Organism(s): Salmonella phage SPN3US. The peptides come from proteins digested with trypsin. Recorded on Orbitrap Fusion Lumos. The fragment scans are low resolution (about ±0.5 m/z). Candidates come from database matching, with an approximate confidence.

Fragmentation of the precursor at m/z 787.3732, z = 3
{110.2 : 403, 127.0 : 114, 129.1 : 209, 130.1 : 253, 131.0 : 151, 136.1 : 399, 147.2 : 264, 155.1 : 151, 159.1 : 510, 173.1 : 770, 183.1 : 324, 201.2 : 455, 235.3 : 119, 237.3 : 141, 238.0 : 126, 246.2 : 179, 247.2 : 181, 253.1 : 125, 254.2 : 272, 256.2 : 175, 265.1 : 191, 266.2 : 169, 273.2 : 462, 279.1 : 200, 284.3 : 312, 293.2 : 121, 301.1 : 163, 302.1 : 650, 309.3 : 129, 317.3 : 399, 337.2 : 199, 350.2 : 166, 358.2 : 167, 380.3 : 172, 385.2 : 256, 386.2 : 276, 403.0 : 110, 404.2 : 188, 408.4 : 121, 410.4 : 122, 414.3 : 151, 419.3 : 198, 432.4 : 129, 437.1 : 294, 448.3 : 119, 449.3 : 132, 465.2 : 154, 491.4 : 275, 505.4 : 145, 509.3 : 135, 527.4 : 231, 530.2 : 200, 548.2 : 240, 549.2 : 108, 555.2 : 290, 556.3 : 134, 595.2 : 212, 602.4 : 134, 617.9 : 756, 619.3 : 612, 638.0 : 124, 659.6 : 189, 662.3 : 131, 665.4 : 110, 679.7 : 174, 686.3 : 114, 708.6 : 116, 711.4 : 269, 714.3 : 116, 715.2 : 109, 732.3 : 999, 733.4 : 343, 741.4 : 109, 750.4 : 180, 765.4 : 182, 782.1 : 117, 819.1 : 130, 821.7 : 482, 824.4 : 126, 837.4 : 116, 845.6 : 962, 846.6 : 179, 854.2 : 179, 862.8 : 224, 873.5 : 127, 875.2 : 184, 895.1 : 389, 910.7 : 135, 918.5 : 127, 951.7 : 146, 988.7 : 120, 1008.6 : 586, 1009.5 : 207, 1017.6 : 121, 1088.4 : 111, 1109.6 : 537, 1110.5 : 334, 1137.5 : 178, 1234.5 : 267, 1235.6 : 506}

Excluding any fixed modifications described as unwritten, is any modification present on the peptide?
Yes, the following: oxidation on M6.

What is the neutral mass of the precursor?
The calculation (m/z − 1.00728) × 3 returns 2359.098 Da.

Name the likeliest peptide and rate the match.
LSANWM(+15.99)AAAGHPGEDAGLYDAVK (very strong)

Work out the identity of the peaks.
147.2 -> y1 +K, 246.2 -> y2 +V, 317.3 -> y3 +A, 432.4 -> y4 +D, 595.2 -> y5 +Y, 708.6 -> y6 +L, 765.4 -> y7 +G, 951.7 -> y9 +DA, 1137.5 -> y11 +GE, 1234.5 -> y12 +P, 617.9 -> y12++, 686.3 -> y13++ +H, 750.4 -> y15++ +AG, 821.7 -> y17++ +AA, 895.1 -> y18++ +M(+15.99), 201.2 -> b2 +LS, 386.2 -> b4 +AN, 129.1 -> y1-H2O, 130.1 -> y1-NH3, 414.3 -> y4-H2O, 183.1 -> b2-H2O, 254.2 -> b3-H2O, 173.1 -> a2, 110.2 -> Imm-H, 136.1 -> Imm-Y, 159.1 -> Imm-W

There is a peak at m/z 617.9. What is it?
What appears at m/z 617.9 is y12++, namely the last 12 residues (PGEDAGLYDAVK), charge 2+.